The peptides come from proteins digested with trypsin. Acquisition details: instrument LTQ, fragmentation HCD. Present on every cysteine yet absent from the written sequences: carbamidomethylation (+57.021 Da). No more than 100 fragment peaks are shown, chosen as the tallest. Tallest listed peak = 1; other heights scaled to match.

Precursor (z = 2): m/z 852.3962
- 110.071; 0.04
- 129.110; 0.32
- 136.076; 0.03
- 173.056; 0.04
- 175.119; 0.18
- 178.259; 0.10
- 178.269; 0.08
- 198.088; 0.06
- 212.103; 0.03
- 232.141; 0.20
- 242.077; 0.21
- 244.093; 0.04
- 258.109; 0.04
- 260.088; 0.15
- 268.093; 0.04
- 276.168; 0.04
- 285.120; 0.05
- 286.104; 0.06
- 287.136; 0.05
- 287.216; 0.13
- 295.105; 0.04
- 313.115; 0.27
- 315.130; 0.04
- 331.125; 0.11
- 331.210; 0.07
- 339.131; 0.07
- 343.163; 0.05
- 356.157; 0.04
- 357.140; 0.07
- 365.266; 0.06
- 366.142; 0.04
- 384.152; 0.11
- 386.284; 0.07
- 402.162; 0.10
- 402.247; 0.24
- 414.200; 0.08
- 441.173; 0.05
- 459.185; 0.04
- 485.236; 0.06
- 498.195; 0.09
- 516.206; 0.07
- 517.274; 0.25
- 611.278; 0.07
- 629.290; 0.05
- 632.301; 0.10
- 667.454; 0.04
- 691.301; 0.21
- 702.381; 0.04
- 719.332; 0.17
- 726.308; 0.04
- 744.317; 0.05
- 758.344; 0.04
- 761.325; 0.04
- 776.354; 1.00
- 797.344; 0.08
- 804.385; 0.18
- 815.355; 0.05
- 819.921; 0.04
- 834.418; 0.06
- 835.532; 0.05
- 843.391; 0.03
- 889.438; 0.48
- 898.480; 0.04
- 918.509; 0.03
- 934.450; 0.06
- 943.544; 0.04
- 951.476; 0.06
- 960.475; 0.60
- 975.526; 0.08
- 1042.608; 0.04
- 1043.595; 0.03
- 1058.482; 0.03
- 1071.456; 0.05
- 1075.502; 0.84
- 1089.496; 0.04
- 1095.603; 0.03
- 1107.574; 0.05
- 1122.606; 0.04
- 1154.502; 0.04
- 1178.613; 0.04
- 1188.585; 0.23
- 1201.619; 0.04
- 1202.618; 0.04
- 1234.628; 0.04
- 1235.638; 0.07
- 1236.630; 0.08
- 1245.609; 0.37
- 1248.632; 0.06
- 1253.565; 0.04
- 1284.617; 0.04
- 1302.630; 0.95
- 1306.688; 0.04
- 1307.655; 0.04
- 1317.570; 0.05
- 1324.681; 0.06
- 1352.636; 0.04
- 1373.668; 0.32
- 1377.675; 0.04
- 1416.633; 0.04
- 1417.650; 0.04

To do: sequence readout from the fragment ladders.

In neutral form, the 2+ precursor at m/z 852.3962 has a mass of 1702.778 Da.

The y ladder begins at 19.018 (water plus a proton) and is read from the C-terminus:
y1 175.119: +156.101 = R
y2 232.141: +57.022 = G
y3 331.210: +99.069 = V
y4 402.247: +71.037 = A
y5 517.274: +115.027 = D
y6 632.301: +115.027 = D
y7 719.332: +87.031 = S
y8 776.354: +57.022 = G
y9 889.438: +113.084 = L/I
y10 960.475: +71.037 = A
y11 1075.502: +115.027 = D
y12 1188.585: +113.083 = L/I
y13 1245.609: +57.024 = G
y14 1302.630: +57.021 = G
y15 1373.668: +71.038 = A
Final y -> MH+: 330.12 = an unresolved gap

b fragments, read from the N-terminus, starting with one proton (1.007):
b2 173.056: +172.049 = possibly D + G (order not shown)
b3 260.088: +87.032 = S
b4 331.125: +71.037 = A
b5 402.162: +71.037 = A
b6 459.185: +57.023 = G
b7 516.206: +57.021 = G
b8 629.290: +113.084 = L/I
b9 744.317: +115.027 = D
b10 815.355: +71.038 = A

That gives <gap 172.049>SAAGGLDALGSDDAVGR; these steps do not settle the rest. L stands for leucine or isoleucine, which have the same mass.

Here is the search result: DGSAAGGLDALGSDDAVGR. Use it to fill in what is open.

The gap of 172.049 is DG, calculated 172.048.
Total: 1702.776 Da calculated, 1702.778 Da from the precursor.

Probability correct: 99%
Labelled peaks: 175.119 [y1+ +R], 232.141 [y2+ +G], 331.210 [y3+ +V], 402.247 [y4+ +A], 517.274 [y5+ +D], 632.301 [y6+ +D], 719.332 [y7+ +S], 776.354 [y8+ +G], 889.438 [y9+ +L], 960.475 [y10+ +A], 1075.502 [y11+ +D], 1188.585 [y12+ +L], 1245.609 [y13+ +G], 1302.630 [y14+ +G], 1373.668 [y15+ +A], 173.056 [b2+ +DG], 260.088 [b3+ +S], 331.125 [b4+ +A], 402.162 [b5+ +A], 459.185 [b6+ +G], 516.206 [b7+ +G], 629.290 [b8+ +L], 744.317 [b9+ +D], 815.355 [b10+ +A], 758.344 [y8-H2O+], 1058.482 [y11-NH3+], 1284.617 [y14-H2O+], 242.077 [b3-H2O+], 313.115 [b4-H2O+], 384.152 [b5-H2O+], 441.173 [b6-H2O+], 498.195 [b7-H2O+], 611.278 [b8-H2O+], 726.308 [b9-H2O+], 797.344 [b10-H2O+], 843.391 [prec-H2O++], 287.136 [internal GSAA], 343.163 [internal GGLD]